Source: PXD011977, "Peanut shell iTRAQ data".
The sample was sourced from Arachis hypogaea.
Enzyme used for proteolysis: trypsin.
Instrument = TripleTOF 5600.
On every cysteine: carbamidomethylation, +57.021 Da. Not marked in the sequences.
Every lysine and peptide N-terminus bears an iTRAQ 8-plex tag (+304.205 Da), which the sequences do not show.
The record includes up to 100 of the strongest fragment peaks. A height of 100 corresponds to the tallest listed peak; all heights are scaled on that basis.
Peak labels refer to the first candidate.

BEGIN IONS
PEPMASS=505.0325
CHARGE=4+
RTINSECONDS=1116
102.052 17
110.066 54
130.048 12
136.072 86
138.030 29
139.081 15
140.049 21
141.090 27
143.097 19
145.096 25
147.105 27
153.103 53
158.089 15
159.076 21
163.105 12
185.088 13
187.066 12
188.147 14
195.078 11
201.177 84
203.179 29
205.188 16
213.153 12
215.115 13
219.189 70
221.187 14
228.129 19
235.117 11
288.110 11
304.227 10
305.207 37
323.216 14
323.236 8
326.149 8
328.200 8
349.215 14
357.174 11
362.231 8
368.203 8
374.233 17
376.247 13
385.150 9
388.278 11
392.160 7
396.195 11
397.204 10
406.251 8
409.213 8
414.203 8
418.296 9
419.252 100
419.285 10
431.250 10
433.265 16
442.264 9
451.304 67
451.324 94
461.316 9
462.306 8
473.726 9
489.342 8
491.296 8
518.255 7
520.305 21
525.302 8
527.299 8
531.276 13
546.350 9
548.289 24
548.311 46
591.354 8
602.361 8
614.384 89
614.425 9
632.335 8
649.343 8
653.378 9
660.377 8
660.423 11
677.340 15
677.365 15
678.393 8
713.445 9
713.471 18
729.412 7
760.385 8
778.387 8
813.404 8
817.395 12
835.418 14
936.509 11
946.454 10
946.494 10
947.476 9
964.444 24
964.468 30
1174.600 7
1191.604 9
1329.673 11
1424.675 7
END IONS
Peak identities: y1 (451.324), y2 (614.384), y3 (713.445), b1 (419.252), b2 (548.289), b3 (677.340), b4 (778.387), b5 (835.418), b6 (964.444), b2-17 (531.276), b4-18 (760.385), b5-18 (817.395), b6-18 (946.454), a2 (520.305), a3 (649.343), EIN internal (357.174)
Plausible peptides:
  NEETGEINIVYK 99%
Elemental formula: C75[13C]14H145N21[15N]2O29
Calculated mass: 2016.0989 Da
Matched intensity: 24%
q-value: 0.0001
Measured neutral mass: 2016.101 Da